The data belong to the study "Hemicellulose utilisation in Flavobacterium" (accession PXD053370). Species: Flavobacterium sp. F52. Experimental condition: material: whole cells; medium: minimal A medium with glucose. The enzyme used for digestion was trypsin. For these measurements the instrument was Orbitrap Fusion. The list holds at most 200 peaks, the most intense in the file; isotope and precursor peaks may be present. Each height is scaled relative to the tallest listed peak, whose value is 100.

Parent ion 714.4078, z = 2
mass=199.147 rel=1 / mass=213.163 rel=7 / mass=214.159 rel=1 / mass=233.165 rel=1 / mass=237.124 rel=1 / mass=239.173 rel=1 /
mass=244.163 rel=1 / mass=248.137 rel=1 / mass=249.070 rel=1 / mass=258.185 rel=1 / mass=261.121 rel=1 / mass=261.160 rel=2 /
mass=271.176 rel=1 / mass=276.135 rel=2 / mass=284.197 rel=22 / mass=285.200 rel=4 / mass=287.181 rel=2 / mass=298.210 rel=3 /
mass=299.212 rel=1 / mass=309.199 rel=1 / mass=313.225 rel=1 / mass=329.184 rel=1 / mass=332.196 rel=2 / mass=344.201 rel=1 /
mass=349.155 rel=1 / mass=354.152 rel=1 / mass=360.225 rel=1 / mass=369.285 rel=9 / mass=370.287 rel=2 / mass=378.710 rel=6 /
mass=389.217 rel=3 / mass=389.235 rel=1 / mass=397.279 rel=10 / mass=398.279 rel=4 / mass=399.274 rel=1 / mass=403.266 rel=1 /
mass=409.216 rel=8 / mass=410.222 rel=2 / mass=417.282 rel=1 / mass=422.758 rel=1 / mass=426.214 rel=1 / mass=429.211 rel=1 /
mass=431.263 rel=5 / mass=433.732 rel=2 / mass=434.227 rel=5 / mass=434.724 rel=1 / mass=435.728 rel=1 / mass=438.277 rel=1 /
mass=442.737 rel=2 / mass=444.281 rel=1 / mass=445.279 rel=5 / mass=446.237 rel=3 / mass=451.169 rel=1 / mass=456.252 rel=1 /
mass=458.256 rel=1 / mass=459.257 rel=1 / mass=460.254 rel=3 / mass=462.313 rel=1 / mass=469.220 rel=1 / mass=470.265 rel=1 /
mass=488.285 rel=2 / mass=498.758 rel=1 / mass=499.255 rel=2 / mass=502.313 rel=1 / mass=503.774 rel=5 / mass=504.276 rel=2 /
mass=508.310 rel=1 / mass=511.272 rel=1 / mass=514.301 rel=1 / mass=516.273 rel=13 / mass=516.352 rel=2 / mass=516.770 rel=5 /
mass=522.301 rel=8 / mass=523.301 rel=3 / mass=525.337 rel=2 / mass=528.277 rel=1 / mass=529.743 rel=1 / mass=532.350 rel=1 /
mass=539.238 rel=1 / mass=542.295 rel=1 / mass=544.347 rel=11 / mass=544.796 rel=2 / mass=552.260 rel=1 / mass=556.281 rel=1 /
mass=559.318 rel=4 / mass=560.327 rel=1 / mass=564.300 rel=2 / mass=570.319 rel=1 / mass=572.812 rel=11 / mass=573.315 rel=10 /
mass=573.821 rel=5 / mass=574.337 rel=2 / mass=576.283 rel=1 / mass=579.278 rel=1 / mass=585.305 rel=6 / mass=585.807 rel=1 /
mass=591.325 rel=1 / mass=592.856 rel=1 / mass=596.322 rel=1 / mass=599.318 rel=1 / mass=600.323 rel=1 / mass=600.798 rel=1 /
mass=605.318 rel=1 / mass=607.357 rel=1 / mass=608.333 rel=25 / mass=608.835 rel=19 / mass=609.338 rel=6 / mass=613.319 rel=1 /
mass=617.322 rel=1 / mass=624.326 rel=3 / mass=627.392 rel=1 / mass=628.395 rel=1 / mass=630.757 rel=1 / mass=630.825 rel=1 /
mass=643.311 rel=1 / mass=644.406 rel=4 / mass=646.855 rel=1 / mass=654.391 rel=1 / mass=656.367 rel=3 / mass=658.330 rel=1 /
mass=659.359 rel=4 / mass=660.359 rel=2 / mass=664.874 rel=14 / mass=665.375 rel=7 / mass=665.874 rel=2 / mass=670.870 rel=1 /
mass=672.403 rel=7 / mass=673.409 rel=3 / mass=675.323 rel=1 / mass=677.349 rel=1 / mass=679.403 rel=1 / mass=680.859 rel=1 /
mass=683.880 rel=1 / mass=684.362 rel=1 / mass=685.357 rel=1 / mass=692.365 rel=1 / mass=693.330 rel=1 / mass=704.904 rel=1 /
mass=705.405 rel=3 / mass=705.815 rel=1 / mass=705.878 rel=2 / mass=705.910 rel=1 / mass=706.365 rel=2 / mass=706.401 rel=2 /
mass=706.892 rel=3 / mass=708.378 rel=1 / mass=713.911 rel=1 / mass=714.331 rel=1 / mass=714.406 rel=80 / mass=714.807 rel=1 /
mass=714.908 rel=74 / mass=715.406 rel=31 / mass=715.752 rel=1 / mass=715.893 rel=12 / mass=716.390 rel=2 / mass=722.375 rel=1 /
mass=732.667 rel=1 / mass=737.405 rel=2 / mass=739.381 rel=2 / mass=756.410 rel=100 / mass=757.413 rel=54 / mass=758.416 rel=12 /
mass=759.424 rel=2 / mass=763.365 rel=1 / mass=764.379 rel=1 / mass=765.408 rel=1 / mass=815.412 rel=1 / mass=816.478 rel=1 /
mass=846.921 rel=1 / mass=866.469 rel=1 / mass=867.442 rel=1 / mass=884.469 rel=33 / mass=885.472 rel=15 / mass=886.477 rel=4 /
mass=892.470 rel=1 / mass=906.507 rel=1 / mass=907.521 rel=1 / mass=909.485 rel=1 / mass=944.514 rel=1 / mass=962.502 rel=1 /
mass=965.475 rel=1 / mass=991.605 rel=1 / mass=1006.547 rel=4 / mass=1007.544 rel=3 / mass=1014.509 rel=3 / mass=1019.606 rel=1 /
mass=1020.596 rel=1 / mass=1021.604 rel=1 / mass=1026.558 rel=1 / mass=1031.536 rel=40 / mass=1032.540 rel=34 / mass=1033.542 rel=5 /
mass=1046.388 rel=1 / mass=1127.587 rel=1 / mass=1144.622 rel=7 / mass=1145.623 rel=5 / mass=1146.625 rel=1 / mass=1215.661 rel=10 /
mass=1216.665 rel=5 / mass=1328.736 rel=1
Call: VLAIFQPHLFSR
Confidence: high, 99%
Lower-ranked matches: none found
Modified residues: none; Precursor mass error: -5.2 ppm; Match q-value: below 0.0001; Stretches of unproven order: F10-R12
Assigned peaks:
IF-CO internal 233.165
FQ-CO internal 248.137
IF internal 261.160
FQ internal 276.135
b3 284.197
b3 M+1 285.200
LAI internal 298.210
LAI internal M+1 299.212
AIF internal 332.196
a4 369.285
a4 M+1 370.287
y6 2+ 378.710
IFQ internal 389.217
b4 397.279
b4 M+1 398.279
y3 409.216
y3 M+1 410.222
y7-H2O 2+ 433.732
y7-NH3 2+ 434.227
y7-NH3 2+ M+1 434.724
y7 2+ 442.737
LAIF internal 445.279
AIFQ internal 460.254
y8 2+ 516.273
a5 516.352
y8 2+ M+1 516.770
y4 522.301
y4 M+1 523.301
b5 544.347
y9-NH3 2+ 564.300
y9 2+ 572.812
y9 2+ M+1 573.315
y9 2+ M+2 573.821
y10 2+ 608.333
y10 2+ M+1 608.835
y10 2+ M+2 609.338
a6 644.406
b6-H2O 654.391
y11-NH3 2+ 656.367
y5 659.359
y5 M+1 660.359
y11 2+ 664.874
y11 2+ M+1 665.375
y11 2+ M+2 665.874
b6 672.403
b6 M+1 673.409
parent-H2O 2+ 705.405
parent-H2O 2+ M+1 705.910
parent 2+ 714.406
parent 2+ M+1 714.908
parent 2+ M+2 715.406
y6-NH3 739.381
y6 756.410
y6 M+1 757.413
y6 M+2 758.416
y6 M+3 759.424
y7-NH3 867.442
y7 884.469
y7 M+1 885.472
y7 M+2 886.477
b8 906.507
a9 991.605
y8-NH3 1014.509
b9 1019.606
y8 1031.536
y8 M+1 1032.540
y8 M+2 1033.542
y9-NH3 1127.587
y9 1144.622
y9 M+1 1145.623
y9 M+2 1146.625
y10 1215.661
y10 M+1 1216.665
y11 1328.736